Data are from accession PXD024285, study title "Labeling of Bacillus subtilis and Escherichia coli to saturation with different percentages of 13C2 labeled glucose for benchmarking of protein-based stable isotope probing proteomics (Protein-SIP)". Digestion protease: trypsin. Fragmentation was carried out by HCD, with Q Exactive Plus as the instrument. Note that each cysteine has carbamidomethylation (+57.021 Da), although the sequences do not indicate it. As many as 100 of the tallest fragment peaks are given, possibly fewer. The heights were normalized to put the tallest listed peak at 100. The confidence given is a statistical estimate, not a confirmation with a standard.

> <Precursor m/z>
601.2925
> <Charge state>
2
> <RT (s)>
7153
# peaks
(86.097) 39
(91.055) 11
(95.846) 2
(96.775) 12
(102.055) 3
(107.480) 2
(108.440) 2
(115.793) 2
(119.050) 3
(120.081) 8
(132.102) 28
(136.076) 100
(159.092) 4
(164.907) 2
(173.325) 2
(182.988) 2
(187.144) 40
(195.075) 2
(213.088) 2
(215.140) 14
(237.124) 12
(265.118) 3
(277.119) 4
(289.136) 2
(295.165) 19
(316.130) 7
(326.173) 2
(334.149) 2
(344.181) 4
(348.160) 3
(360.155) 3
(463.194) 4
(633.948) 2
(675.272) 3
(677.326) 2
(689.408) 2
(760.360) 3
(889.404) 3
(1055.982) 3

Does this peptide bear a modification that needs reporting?
None.

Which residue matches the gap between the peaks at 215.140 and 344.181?
Gap 129.041: glutamate (E), residue mass 129.043.

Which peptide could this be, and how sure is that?
1. TIEWFETYL [99%]

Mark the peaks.
86.097 (imm L/I), 102.055 (imm E), 120.081 (imm F), 132.102 (y1), 136.076 (imm Y), 159.092 (imm W), 187.144 (a2), 215.140 (b2), 237.124 (TY-CO internal), 265.118 (TY internal), 277.119 (FE internal), 295.165 (y2), 316.130 (EW internal), 326.173 (b3-H2O), 344.181 (b3), 463.194 (EWF internal), 677.326 (b5), 889.404 (b7-H2O)

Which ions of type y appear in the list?
y1 and y2.

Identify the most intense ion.
The signal at m/z 136.076 is annotated imm Y: the immonium ion of tyrosine.

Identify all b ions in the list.
b2, b3 and b5.